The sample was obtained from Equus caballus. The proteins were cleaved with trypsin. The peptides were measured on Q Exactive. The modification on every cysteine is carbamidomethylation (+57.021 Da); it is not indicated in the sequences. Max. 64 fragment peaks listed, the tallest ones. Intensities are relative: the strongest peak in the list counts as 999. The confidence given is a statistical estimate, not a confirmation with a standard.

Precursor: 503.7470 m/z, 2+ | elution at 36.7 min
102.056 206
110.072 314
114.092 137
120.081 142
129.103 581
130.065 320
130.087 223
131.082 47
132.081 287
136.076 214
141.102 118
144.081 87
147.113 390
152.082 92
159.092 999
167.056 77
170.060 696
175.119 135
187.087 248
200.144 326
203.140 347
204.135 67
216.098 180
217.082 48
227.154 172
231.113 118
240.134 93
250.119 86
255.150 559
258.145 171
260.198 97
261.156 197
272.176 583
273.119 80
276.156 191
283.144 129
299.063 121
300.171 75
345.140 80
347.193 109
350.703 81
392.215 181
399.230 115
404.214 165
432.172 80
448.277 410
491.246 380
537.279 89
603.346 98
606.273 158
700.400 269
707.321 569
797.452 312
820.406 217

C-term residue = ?
K, that is, lysine.

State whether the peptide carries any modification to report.
None.

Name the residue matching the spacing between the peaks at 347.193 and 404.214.
Peak-to-peak difference 57.021; matches glycine (G), residue mass 57.021.

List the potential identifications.
WLTDSGAEK - confident, 99%

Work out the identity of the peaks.
147.113,y1 +K
276.156,y2 +E
347.193,y3 +A
404.214,y4 +G
491.246,y5 +S
606.273,y6 +D
707.321,y7 +T
820.406,y8 +L
300.171,b2 +WL
129.103,y1-H2O
130.087,y1-NH3
258.145,y2-H2O
272.176,a2
216.098,internal SGA
345.140,internal SGAE
102.056,Imm-E
159.092,Imm-W

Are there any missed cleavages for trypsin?
Count: 0.